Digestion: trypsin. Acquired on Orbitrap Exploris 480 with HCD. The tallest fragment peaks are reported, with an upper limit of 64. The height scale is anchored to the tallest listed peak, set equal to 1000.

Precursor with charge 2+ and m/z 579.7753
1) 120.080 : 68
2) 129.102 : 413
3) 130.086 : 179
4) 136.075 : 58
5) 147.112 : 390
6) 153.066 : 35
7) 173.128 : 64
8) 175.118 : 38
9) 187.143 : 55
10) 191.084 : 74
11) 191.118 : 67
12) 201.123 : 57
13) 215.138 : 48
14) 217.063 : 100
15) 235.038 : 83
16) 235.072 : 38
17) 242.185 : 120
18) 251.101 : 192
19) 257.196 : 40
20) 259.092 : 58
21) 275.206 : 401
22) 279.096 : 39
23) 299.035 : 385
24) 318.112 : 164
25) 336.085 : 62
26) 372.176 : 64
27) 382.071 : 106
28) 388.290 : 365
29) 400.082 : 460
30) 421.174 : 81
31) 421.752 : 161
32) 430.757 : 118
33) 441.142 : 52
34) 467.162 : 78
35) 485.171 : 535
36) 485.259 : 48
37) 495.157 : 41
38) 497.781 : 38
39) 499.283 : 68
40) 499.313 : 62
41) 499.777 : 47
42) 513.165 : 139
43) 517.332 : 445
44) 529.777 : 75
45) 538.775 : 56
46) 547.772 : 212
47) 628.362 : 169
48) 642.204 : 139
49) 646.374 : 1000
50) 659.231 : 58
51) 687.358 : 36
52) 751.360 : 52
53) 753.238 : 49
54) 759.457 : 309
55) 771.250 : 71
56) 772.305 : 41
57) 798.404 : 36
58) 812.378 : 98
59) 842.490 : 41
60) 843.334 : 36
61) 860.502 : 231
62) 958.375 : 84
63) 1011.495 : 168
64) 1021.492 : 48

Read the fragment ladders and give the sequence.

With a charge of 2+, the precursor at m/z 579.7753 amounts to 1157.536 Da as a neutral molecule.

From a start of water plus a proton (19.018), the y ions read from the C-terminal end:
y1 147.112: +128.094 = K
y2 275.206: +128.094 = K
y3 388.290: +113.084 = L/I
y4 517.332: +129.042 = E
y5 646.374: +129.042 = E
y6 759.457: +113.083 = L/I
y7 860.502: +101.045 = T
y8 1011.495: +150.993 = C(+47.98)
How far from the last y ion to MH+? 147.05 = M(+15.99)

b ions: N-terminus first, starting mass one proton (1.007):
b? 299.035: +298.028 = unidentified residues
b? 400.082: +101.047 = T
b? 513.165: +113.083 = L/I
b? 642.204: +129.039 = E
b? 771.250: +129.046 = E
Whole peptide (MH+, less water) minus the last b ion: 369.28 = unidentified residues

The spectrum matches M(ox)C(triox)TIEELKK, whose calculated mass is 1157.531 Da. The mass differences alone cannot distinguish L from I.

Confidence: 90%
Matched peaks: y1 = 147.112, y2 = 275.206, y3 = 388.290, y4 = 517.332, y5 = 646.374, y6 = 759.457, y7 = 860.502, y7(2+) = 430.757, y8 = 1011.495, b2 = 299.035, b3 = 400.082, b4 = 513.165, b5 = 642.204, b6 = 771.250, y1-H2O = 129.102, y1-NH3 = 130.086, y2-H2O = 257.196, y5-H2O = 628.362, y7-H2O = 842.490, y7-H2O(2+) = 421.752, b2-CH4SO = 235.038, b3-CH4SO = 336.085, b3-H2O = 382.071, b4-H2O = 495.157, b6-H2O = 753.238, a4 = 485.171, parent-CH4SO(2+) = 547.772, TI-CO internal = 187.143, TI internal = 215.138, LK internal = 242.185, EE internal = 259.092, IEE internal = 372.176, IEEL internal = 485.259